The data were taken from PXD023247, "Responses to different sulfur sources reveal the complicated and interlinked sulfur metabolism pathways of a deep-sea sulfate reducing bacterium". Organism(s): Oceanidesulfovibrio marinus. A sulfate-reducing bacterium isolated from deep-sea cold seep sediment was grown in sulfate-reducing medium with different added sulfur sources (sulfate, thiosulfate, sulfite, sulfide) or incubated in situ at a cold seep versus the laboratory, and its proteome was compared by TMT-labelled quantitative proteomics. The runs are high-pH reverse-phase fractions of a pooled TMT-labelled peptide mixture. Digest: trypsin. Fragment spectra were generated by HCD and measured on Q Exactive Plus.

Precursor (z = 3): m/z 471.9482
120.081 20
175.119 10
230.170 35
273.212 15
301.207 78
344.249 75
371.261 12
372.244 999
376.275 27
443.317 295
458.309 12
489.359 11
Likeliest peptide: LHEDVLAFIK(tmt), 0.60; or anything else, 0.40
Observed mass: 1412.823 Da
Assigned peaks:
* 376.275 = y1
* 489.359 = y2
* 120.081 = Imm-F
* 230.170 = whole tag